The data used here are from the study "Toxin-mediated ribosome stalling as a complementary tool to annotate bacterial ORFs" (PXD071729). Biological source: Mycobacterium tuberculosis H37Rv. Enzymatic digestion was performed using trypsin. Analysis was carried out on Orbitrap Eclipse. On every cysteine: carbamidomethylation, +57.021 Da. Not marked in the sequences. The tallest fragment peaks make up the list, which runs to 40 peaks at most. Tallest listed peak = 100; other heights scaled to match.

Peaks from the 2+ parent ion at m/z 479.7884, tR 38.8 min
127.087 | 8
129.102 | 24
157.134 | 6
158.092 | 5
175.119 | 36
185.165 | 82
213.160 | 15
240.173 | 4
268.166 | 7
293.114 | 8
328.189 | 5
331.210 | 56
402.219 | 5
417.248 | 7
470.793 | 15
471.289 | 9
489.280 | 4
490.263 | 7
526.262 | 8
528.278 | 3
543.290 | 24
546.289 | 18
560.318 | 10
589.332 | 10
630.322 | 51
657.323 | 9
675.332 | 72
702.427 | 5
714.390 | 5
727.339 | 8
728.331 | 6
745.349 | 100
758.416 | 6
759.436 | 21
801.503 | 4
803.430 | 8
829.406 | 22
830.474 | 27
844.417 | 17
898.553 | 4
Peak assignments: 175.119 y1, 830.474 y8, 759.436 y7, 589.332 y5, 490.263 y4, 158.092 y1-NH3
Peptide: KAGLVISDR
Chance of being right: 0.99
Elemental formula: C41H75N13O13
Error: +1.6 ppm
Explained intensity: 14%
Bonds covered: 5 of 8
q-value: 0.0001
Precursor neutral mass: 957.562 Da
Likely co-fragmented peptide: LVDSPDGVR/2 at m/z 479.25, with 213.160 b2, 328.189 b3, 331.210 y3, 543.290 y5, 630.322 y6, 745.349 y7, 844.417 y8